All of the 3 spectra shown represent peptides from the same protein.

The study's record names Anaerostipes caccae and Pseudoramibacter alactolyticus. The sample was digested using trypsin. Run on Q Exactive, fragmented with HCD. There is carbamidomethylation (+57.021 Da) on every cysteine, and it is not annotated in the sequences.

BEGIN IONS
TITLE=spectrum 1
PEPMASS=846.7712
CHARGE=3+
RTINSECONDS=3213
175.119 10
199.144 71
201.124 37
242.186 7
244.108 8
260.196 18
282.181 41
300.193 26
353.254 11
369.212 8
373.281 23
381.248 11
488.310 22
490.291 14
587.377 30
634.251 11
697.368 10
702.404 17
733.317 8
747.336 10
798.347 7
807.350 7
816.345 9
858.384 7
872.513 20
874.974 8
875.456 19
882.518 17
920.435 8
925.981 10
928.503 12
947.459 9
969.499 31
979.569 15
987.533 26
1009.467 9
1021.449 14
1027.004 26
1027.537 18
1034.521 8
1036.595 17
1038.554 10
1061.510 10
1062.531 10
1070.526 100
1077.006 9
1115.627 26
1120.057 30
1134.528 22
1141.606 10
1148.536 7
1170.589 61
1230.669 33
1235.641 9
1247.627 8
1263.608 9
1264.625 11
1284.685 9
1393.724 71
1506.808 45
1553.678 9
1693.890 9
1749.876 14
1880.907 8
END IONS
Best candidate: VVTVSDSTGWIYDKDGIDVDLLK
ID confidence: very high, 99%
Assigned peaks:
199.144  b2
201.124  int(VT)
242.186  y2-H2O
244.108  int(GW)
260.196  y2
282.181  b3-H2O
300.193  b3
373.281  y3
381.248  b4-H2O
488.310  y4
587.377  y5
697.368  y12++
702.404  y6
872.513  y8
875.456  y15++
925.981  y16++
969.499  y17++
987.533  y9
1027.004  y18++
1061.510  y19-H2O++
1070.526  y19++
1115.627  y10
1120.057  y20++
1170.589  y21++
1230.669  y11
1393.724  y12
1506.808  y13

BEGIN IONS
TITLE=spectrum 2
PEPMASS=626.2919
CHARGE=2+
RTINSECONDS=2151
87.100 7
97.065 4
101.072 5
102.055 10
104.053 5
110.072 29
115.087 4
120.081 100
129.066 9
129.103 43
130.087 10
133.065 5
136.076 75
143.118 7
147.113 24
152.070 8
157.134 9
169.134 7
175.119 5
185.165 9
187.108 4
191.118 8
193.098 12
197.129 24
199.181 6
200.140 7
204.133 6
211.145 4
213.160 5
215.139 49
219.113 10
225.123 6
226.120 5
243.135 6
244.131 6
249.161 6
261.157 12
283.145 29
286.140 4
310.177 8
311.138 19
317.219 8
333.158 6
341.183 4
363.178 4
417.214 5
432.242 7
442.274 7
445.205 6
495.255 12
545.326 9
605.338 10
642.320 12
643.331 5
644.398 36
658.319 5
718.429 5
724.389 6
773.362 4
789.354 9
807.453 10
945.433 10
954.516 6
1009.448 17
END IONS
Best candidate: EIGYM(+15.99)FGQYK
ID confidence: very high, 99%
Assigned peaks:
101.072  Q immonium
102.055  a1
104.053  M immonium
120.081  F immonium
129.103  y1-H2O
130.087  y1-NH3
136.076  Y immonium
147.113  y1
215.139  a2
225.123  b2-H2O
243.135  b2
310.177  y2
333.158  int(FGQ)
445.205  b4-H2O
495.255  y4
642.320  y5
789.354  y6
1009.448  y8

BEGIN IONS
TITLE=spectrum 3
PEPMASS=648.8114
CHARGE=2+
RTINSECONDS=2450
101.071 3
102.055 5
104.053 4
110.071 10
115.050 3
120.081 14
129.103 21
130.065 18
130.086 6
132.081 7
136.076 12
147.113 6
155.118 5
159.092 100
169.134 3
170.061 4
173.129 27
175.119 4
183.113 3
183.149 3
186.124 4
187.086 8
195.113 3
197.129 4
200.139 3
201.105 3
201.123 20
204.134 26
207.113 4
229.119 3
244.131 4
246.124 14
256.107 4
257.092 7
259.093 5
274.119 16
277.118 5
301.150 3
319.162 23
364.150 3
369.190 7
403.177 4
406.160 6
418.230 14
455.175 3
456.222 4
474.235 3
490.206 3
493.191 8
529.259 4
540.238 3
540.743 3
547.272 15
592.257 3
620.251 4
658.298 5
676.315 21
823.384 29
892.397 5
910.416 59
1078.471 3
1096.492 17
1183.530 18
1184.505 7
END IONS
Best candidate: LSWSFEEVDGK
ID confidence: very high, 99%
Assigned peaks:
102.055  E immonium
120.081  F immonium
129.103  y1-H2O
130.086  y1-NH3
147.113  y1
159.092  W immonium
173.129  a2
183.113  b2-H2O
186.124  y2-H2O
201.123  b2
204.134  y2
229.119  int(EV)
246.124  int(SW-CO)
256.107  int(SW-H2O)
259.093  int(EE)
274.119  int(SW)
277.118  int(FE)
301.150  y3-H2O
319.162  y3
364.150  int(SFE)
369.190  b3-H2O
406.160  int(FEE)
418.230  y4
456.222  b4-H2O
474.235  b4
493.191  int(SFEE)
529.259  y5-H2O
540.238  y9-NH3++
540.743  y9-NH3++ M+1
547.272  y5
658.298  y6-H2O
676.315  y6
823.384  y7
892.397  y8-H2O
910.416  y8
1096.492  y9
1183.530  y10

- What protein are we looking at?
  Glutamate dehydrogenase (ANACAC_03049, B0MHT7, Anaerostipes caccae).

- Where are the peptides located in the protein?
  EIGYMFGQYK (194-203), VVTVSDSTGWIYDKDGIDVDLLK (277-299), LSWSFEEVDGK (408-418).

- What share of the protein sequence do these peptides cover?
  9% (44 of 465 residues).